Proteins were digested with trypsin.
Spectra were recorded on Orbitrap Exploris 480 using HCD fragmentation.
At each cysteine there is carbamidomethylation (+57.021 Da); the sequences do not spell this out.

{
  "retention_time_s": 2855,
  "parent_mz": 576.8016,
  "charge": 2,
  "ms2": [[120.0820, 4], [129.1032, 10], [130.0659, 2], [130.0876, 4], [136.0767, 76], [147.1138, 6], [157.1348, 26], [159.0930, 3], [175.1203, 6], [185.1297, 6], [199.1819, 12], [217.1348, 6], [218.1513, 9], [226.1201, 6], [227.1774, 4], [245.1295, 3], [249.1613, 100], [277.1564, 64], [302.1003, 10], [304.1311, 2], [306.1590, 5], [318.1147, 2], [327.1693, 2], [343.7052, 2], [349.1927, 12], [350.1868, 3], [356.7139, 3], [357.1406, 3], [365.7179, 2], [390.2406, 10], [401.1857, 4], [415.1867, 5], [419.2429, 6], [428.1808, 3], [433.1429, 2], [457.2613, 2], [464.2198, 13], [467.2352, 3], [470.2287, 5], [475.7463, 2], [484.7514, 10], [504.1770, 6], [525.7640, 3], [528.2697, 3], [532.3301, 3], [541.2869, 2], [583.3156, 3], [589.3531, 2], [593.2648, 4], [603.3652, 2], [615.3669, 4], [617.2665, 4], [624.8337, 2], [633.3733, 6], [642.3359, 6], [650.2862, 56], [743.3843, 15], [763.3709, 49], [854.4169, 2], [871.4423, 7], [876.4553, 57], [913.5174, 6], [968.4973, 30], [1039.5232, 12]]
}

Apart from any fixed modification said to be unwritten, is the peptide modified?
The answer is no.

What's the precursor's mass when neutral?
Mass (neutral) 1151.589 Da, computed as (m/z − 1.00728) × 2.

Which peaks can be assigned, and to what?
129.1032 y1-H2O | 130.0876 y1-NH3 | 136.0767 immonium Y | 147.1138 y1 | 199.1819 LL-CO internal | 218.1513 y2 | 227.1774 LL internal | 249.1613 a2 | 277.1564 b2 | 302.1003 GED internal | 318.1147 DMA internal | 349.1927 y3 | 390.2406 b3 | 415.1867 LGED internal | 433.1429 GEDM internal | 464.2198 y4 | 593.2648 y5 | 650.2862 y6 | 763.3709 y7 | 876.4553 y8 | 1039.5232 y9

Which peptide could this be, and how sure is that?
LYLLGEDMAK, 99%

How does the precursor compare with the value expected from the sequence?
Against the calculated m/z of 576.8021, the error is -0.9 ppm.